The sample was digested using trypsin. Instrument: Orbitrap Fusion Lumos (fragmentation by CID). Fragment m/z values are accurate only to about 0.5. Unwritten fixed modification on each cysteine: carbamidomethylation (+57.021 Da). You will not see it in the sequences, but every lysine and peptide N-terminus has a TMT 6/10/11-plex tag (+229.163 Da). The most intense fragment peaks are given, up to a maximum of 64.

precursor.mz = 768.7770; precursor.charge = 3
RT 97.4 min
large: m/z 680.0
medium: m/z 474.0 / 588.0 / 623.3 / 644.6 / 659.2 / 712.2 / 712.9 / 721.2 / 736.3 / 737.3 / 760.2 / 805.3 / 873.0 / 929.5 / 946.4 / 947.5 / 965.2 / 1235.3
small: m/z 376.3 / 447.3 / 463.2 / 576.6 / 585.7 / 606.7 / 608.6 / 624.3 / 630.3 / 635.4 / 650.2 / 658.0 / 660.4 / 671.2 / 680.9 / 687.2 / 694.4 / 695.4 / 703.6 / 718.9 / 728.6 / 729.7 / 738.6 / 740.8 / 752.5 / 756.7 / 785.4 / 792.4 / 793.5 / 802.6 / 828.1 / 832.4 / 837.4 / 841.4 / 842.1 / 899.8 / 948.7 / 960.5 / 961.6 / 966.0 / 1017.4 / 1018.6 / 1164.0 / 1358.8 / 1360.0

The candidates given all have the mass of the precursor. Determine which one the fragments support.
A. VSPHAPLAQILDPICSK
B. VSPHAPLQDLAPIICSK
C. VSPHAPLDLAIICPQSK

Option B. Matched b and y ions stand at 14 for A, 20 for B and 11 for C.

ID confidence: 0.99
Matched peaks:
376.3: y1
463.2: y2
474.0: y6²⁺
588.0: b9²⁺
623.3: y3 or y9²⁺
644.6: b10²⁺
650.2: b4
659.2: y16³⁺
680.0: b11²⁺
721.2: b5
736.3: y4
792.4: y12²⁺
828.1: y13²⁺
841.4: b14²⁺
929.5: y6-NH3
946.4: y6
947.5: y6 isotope
965.2: b16²⁺
1017.4: y7
1358.8: b11